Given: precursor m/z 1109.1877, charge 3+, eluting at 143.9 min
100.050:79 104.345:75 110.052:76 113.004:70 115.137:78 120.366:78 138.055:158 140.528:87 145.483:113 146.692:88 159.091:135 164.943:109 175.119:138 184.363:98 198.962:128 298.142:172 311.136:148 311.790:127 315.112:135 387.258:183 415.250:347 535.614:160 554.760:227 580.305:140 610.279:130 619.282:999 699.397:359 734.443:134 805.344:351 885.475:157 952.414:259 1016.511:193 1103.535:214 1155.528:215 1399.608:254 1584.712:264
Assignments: 175.119 is y1 +R; 805.344 is y7; 952.414 is y8 +F; 554.760 is y9++ +R; 619.282 is y10++ +E; 1155.528 is y20++; 1399.608 is y24++; 415.250 is b2 +(+229.16)-GQ; 699.397 is b5 +LGN; 885.475 is b6 +W; 1016.511 is b7 +M; 1103.535 is b8 +S; 610.279 is y10-H2O++; 387.258 is a2; 298.142 is int. PAE; 315.112 is int. PGC(+57.02); 159.091 is immonium W
Rank 1: (+229.16)-GQLGNWMSPAEFQQAVDERFPGC(+57.02)MQGR
How sure: probable, 90%
Elemental formula: C140[13C]4H218N41[15N]O43S3
Intensity explained: 67%
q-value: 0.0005
Taxon: Felis catus
Neutral mass: 3324.541 Da
Residues the ladder does not order: G1-Q2, G4-N5, P9-D17, P21-G26

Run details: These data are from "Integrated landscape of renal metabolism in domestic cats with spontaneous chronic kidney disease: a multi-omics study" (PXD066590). The sample under study is from Felis catus. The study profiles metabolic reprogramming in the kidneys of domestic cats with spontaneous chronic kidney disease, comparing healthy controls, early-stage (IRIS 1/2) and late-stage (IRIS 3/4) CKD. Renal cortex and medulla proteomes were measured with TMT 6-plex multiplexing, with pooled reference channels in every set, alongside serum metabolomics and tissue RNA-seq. Sample conditions: material: kidney medulla. Protease for the digest: trypsin. Mass spectrometer: Orbitrap Fusion Lumos.